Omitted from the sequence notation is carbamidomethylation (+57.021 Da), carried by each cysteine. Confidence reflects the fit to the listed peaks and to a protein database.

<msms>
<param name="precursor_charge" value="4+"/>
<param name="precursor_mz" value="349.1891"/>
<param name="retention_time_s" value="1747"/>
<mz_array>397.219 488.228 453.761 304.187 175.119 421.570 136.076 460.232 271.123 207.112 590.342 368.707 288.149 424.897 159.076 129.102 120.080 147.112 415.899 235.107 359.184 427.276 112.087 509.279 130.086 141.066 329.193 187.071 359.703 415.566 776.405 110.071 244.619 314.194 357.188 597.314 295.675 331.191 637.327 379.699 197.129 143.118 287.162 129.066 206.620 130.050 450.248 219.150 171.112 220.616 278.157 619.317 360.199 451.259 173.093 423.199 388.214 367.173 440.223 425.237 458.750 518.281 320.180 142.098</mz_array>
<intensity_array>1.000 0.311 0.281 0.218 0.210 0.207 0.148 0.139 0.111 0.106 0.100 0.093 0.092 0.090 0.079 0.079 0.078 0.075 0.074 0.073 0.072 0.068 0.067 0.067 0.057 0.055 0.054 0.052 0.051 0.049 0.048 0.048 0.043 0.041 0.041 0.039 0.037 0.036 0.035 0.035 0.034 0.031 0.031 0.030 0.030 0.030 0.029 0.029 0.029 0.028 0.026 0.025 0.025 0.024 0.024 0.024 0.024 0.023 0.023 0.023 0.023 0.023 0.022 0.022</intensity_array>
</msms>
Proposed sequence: MRAELGEYIRR
Assignment confidence: very high, 99%
Runners-up: none in contention
Theoretical neutral mass: 1392.7296 Da
Share of listed intensity explained: 72%
Bonds covered: 8 of 10
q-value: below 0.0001
Residues the ladder does not order: Y8-R10
Peak annotations:
mz,ion
112.09,immonium R-NH3
136.08,immonium Y
143.12,LG-CO internal
159.08,GE-CO internal
171.11,LG internal
175.12,y1
187.07,GE internal
244.62,b4²⁺
271.12,b2-NH3
288.15,b2
295.68,y4-NH3²⁺
304.19,y4²⁺
314.19,y2-NH3
331.19,a3
357.19,RAE internal
359.18,b3
359.70,y5-H2O²⁺
360.20,y5-NH3²⁺
368.71,y5²⁺
388.21,y6-H2O²⁺
397.22,y6²⁺
421.57,y10³⁺
427.28,y3-NH3
453.76,y7²⁺
460.23,a4
488.23,b4
509.28,y8-H2O²⁺
518.28,y8²⁺
590.34,y4-NH3
776.41,y6-NH3

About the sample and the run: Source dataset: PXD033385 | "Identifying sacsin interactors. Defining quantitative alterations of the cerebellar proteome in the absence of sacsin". The study's record names Homo sapiens and Mus musculus. The sample: strain: C57BL/6; material: cerebellum; genotype: Sacs knockout; extract: whole tissue lysate (8 M urea); method: Orbitrap Exploris 480. Protease: trypsin. The fragmentation method was HCD.